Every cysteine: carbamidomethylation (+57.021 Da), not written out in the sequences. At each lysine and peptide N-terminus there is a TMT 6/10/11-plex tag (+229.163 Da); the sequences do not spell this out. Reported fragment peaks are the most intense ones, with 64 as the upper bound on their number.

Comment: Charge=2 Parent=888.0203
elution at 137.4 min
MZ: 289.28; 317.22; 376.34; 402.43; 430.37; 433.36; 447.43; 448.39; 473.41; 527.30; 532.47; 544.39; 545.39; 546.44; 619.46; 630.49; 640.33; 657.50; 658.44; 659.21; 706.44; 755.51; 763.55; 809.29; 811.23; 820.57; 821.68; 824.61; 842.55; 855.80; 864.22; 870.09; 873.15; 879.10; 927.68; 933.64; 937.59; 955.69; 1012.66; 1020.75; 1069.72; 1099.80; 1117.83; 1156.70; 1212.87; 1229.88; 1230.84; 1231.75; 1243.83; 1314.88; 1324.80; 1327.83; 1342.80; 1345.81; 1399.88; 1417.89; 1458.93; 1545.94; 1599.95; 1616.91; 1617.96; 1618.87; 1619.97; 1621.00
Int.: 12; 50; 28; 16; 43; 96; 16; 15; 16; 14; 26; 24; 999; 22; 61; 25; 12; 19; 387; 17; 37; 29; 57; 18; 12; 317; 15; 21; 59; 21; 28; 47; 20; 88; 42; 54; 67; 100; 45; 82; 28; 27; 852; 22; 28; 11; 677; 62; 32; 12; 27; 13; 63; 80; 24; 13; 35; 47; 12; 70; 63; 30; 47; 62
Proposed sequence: SLDLPSIGGSSVGK - almost certain
Mods: only the fixed ones
Elemental formula: C72[13C]8H137N17[15N]2O25
Monoisotopic mass: 1774.0242 Da
Precursor error: +1.0 ppm
Cleavages seen: 13 of 13
Order not shown by the fragments: none
Fragment annotation: 376.34 y1; 433.36 y2; 532.47 y3; 619.46 y4; 706.44 y5; 763.55 y6; 820.57 y7; 933.64 y8; 1020.75 y9; 1117.83 y10; 1230.84 y11; 1345.81 y12; 1458.93 y13; 317.22 b1; 430.37 b2; 545.39 b3; 658.44 b4; 755.51 b5; 842.55 b6; 955.69 b7; 1012.66 b8; 1069.72 b9; 1156.70 b10; 1243.83 b11; 1342.80 b12; 1399.88 b13; 1099.80 y10-H2O; 1212.87 y11-H2O; 1327.83 y12-H2O; 824.61 b6-H2O; 937.59 b7-H2O; 1324.80 b12-H2O; 289.28 a1; 630.49 a4; 927.68 a7; 879.10 precursor-H2O^2; 546.44 b3 M+1; 821.68 y7 M+1; 1231.75 y11 M+1

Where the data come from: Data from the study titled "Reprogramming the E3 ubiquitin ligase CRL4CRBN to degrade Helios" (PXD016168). The sample was taken from Homo sapiens. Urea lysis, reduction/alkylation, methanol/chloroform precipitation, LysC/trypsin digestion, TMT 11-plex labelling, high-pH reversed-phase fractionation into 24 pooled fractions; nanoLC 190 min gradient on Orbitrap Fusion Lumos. Recorded for this sample: run type: fraction series; strain: Jurkat; material: cells; health: T-cell acute lymphoblastic leukemia cell line; time: 4 hours; tmt channels: vehicle (DMSO) x3, ALV1 1 µM, ALV2 1 µM; fraction: 14. Peptides were generated by digestion with trypsin. Tandem mass spectra were obtained on Orbitrap Fusion Lumos by means of CID fragmentation. Fragment tolerance: 0.5 m/z.